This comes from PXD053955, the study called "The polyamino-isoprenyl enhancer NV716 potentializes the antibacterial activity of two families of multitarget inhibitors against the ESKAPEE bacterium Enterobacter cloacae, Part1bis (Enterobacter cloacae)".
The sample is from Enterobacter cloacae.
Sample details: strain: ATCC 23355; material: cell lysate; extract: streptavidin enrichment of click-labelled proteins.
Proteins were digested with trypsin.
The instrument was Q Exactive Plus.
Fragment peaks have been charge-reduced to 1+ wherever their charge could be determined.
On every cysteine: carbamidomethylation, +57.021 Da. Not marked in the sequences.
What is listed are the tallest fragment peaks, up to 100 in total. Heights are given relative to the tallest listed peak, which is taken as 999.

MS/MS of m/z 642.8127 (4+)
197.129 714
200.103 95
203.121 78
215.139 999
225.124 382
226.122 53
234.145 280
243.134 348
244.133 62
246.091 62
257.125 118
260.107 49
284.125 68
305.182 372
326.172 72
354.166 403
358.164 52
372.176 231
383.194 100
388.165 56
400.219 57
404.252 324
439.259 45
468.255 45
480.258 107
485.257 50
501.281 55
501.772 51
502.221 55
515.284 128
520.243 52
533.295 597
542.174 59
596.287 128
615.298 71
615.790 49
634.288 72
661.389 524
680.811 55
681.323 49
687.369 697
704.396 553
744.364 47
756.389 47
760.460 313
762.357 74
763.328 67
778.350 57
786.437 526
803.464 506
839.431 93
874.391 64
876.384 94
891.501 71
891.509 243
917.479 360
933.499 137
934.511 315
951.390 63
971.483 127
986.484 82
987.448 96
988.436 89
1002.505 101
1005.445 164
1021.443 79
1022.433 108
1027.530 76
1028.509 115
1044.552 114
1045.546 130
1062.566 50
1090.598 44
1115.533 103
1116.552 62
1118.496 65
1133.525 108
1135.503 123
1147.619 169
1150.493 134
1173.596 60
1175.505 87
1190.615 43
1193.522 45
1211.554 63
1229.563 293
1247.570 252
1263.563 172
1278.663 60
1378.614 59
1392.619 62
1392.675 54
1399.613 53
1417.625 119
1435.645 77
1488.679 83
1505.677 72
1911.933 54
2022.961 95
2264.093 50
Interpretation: EIELEDKFENMGAQMVK[Carbamyl]EVASK
How sure: probable, 90%
Theoretical neutral mass: 2567.2247 Da; Mass error: -1.2 ppm; Matched intensity: 62%; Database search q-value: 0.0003; Residues whose order the peaks leave open: E1-I2, E5-E9
Peak identities:
200.103 → internal AQ
215.139 → a2
225.124 → b2-H2O
234.145 → y2
243.134 → b2
246.091 → internal NM
257.125 → internal GAQ
260.107 → internal QM
305.182 → y3
354.166 → b3-H2O
358.164 → internal LED
372.176 → b3
388.165 → internal MGAQ
400.219 → internal VK[Carbamyl]E
404.252 → y4
485.257 → b4
515.284 → y5-H2O
520.243 → internal EDKF
533.295 → y5
596.287 → b5-H2O
615.298 → b10-H2O++
615.790 → b10-NH3++
680.811 → b11-H2O++
687.369 → y6-NH3
704.396 → y6
786.437 → y7-NH3
803.464 → y7
874.391 → b15-H2O++
917.479 → y8-NH3
934.511 → y8
986.484 → b8-H2O
1044.552 → y9-H2O
1045.546 → y9-NH3
1062.566 → y9
1115.533 → b9-H2O
1133.525 → b9
1173.596 → y11-NH3
1190.615 → y11
1211.554 → b21++
1229.563 → b10-H2O
1247.570 → b10
1378.614 → b11
1417.625 → b12-H2O
1435.645 → b12
1488.679 → b13-H2O
2264.093 → b19